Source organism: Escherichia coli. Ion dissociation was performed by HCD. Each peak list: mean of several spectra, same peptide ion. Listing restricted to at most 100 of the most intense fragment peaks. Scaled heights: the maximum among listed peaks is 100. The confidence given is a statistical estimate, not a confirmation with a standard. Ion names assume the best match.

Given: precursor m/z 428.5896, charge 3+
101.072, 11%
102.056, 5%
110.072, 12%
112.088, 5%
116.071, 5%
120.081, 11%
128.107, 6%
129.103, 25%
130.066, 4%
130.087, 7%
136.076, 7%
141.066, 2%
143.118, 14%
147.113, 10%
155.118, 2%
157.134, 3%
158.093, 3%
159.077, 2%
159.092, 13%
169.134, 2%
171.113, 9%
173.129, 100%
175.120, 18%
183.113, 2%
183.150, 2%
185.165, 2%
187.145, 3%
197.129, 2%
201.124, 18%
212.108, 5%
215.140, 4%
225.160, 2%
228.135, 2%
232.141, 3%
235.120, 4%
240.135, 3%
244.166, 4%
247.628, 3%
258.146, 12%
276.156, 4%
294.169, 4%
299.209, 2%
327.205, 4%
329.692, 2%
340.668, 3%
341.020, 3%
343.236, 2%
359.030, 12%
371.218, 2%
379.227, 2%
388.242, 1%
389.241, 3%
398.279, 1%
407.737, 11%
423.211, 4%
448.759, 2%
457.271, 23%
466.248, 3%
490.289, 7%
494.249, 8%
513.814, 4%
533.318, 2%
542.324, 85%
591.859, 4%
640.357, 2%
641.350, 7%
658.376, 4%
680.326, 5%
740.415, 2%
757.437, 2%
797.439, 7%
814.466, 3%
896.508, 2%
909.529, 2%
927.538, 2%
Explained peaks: 175.120 y1 +R, 388.242 y3 +GR, 658.376 y6 +GNV, 329.692 y6++, 379.227 y7++ +V, 814.466 y8 +G, 407.737 y8++, 457.271 y9++ +V, 513.814 y10++ +I, 542.324 y11++ +G, 591.859 y12++ +V, 201.124 b2 +TV, 258.146 b3 +G, 158.093 y1-NH3, 641.350 y6-NH3, 740.415 y7-NH3, 448.759 y9-NH3++, 183.113 b2-H2O, 240.135 b3-H2O, 173.129 a2, 143.118 internal-GI-CO, 171.113 internal-GI, 327.205 internal-GIVG, 112.088 imm(R-NH3)
Top hit: TVGIVGVGNVGRR
Certainty: confident
Alternatives: n/a
Mods: none
Molecular formula: C54H98N20O16
Theoretical neutral mass: 1282.7470 Da
Share of listed intensity explained: 58%
Backbone bonds with an ion: 9 of 12
Protein match: Erythronate-4-phosphate dehydrogenase (pdxB, P05459)
Protein's organism: Escherichia coli
Residues whose order the peaks leave open: G8-V10, G11-R12